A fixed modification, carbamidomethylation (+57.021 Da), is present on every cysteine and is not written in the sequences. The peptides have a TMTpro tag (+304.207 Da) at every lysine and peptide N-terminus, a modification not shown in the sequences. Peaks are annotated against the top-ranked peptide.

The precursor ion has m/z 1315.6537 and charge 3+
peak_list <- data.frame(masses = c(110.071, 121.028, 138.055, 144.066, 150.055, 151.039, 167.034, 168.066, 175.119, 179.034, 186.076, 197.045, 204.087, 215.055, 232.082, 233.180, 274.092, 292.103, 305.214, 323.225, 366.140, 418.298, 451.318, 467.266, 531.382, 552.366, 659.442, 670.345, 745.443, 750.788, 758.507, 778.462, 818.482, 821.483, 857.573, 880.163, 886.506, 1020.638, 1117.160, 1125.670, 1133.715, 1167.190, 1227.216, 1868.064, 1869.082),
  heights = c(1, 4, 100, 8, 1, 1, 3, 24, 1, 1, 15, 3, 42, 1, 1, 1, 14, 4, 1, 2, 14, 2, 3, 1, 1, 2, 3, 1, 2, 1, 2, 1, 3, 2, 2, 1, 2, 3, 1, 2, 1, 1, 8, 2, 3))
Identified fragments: 110.071 is H immonium, 138.055 is oxonium HexNAc fragment, 144.066 is oxonium HexNAc fragment, 168.066 is oxonium HexNAc-2H2O, 186.076 is oxonium HexNAc-H2O, 204.087 is oxonium HexNAc, 274.092 is oxonium NeuAc-H2O, 292.103 is oxonium NeuAc, 305.214 is intact tag, 366.140 is oxonium HexHexNAc, 418.298 is b(1)+, 451.318 is y(1)+, 531.382 is b(2)+, 552.366 is y(2)+, 659.442 is b(3)+, 750.788 is Y0+++, 758.507 is b(4)+, 818.482 is Y1+++, 857.573 is b(5)+, 1020.638 is b(6)+, 1125.670 is Y0++, 1133.715 is b(7)+, 1227.216 is Y1++
What it could be:
1) LLQVVYLHSNNITK with an N-glycan of about 1695 Da, composition not settled: 90%

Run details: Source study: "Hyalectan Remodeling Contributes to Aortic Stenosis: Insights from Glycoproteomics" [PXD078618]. The sample was sourced from Homo sapiens. Cleavage enzyme: trypsin. Instrument and fragmentation method: Orbitrap Ascend, HCD.